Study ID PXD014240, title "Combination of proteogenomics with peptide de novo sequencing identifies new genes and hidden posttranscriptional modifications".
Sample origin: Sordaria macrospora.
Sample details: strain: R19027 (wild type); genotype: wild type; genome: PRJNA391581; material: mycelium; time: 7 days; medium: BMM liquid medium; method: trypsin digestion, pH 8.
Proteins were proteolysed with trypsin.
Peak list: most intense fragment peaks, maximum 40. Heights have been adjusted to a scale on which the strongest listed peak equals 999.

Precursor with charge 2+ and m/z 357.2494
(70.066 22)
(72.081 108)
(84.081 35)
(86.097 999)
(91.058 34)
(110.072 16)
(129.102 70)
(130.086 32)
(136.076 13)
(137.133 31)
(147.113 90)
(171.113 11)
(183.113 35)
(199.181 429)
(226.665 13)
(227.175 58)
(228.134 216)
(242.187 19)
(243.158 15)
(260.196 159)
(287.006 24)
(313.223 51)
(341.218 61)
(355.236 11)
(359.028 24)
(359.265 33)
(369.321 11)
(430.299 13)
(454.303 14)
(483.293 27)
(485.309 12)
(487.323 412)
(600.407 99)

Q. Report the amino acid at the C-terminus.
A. Lysine [K].

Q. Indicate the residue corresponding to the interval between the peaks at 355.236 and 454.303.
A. With a residue mass of 99.068, valine (V) matches the gap of 99.067.

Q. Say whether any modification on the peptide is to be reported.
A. No.

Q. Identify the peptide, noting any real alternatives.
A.
#1 IIGAVLK | 95%

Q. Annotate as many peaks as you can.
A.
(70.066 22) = unknown
(72.081 108) = imm V
(84.081 35) = imm K-NH3
(86.097 999) = imm L/I
(91.058 34) = unknown
(110.072 16) = unknown
(129.102 70) = y1-H2O+
(130.086 32) = y1-NH3+
(136.076 13) = unknown
(137.133 31) = unknown
(147.113 90) = y1+
(171.113 11) = internal IG
(183.113 35) = unknown
(199.181 429) = a2+
(226.665 13) = unknown
(227.175 58) = b2+
(228.134 216) = internal GAV
(242.187 19) = y2-H2O+
(243.158 15) = unknown
(260.196 159) = y2+
(287.006 24) = unknown
(313.223 51) = unknown
(341.218 61) = internal IGAV
(355.236 11) = b4+
(359.028 24) = unknown
(359.265 33) = y3+
(369.321 11) = unknown
(430.299 13) = y4+
(454.303 14) = b5+
(483.293 27) = unknown
(485.309 12) = unknown
(487.323 412) = y5+
(600.407 99) = y6+